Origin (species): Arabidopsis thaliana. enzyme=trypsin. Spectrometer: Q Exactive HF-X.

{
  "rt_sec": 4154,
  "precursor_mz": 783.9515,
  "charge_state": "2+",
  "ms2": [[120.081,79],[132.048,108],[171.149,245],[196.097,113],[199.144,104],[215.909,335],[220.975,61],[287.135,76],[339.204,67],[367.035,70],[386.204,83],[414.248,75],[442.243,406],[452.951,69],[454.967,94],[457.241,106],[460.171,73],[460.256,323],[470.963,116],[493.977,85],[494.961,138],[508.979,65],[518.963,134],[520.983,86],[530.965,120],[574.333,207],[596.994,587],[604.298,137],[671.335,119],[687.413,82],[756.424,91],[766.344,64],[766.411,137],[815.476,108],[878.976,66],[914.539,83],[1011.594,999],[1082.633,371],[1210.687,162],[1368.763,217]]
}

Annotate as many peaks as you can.
574.333: y6, 687.413: y7 +L, 815.476: y8 +Q, 914.539: y9 +V, 1011.594: y10 +P, 1082.633: y11 +A, 1210.687: y12 +Q, 1368.763: y14 +GT, 199.144: b2 +VV, 339.204: b4-H2O, 171.149: a2, 287.135: int GTQ, 386.204: int VGTQ, 414.248: int GSLR

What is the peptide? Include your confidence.
VVGTQAPVQLGSLRAA (99%)

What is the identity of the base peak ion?
For m/z 1011.594, the assignment is y10: the last 10 residues (PVQLGSLRAA), charge 1+.

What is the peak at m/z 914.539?
The peak at m/z 914.539 comes from y9, that is, the last 9 residues (VQLGSLRAA), charge 1+.

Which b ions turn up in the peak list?
b2.